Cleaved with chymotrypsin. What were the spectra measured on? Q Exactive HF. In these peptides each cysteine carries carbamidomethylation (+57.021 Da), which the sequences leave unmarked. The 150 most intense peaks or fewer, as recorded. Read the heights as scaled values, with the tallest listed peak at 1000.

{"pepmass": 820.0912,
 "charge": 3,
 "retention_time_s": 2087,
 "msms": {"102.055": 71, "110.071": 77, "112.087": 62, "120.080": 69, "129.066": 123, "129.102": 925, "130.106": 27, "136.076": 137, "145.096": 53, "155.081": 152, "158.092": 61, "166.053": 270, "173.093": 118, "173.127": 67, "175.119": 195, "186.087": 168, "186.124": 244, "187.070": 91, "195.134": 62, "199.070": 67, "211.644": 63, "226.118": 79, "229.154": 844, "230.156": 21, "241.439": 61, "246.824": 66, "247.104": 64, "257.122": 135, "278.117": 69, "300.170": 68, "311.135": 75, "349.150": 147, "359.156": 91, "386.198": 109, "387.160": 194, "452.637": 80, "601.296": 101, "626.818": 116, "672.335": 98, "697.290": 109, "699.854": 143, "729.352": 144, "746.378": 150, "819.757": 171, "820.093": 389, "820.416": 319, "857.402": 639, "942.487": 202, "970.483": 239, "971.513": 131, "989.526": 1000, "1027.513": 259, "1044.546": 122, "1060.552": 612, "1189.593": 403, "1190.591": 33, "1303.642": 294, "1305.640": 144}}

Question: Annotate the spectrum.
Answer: 989.526 [y9] | 1060.552 [y10] | 1189.593 [y11] | 1303.642 [y12] | 387.160 [b3] | 601.296 [b5] | 672.335 [b6] | 729.352 [b7] | 857.402 [b8] | 970.483 [b9] | 1027.513 [b10] | 699.854 [b13^2] | 971.513 [y9-H2O] | 626.818 [b12-NH3^2] | 129.066 [int. AG] | 158.092 [int. GQ-CO] | 186.087 [int. GQ] | 186.124 [int. GK] | 257.122 [int. AGQ] | 102.055 [imm. E] | 112.087 [imm. R-NH3] | 1190.591 [y11 13C]

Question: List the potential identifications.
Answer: {"RDDTIAGQLGKNEAPSSRTSELL": "99%"}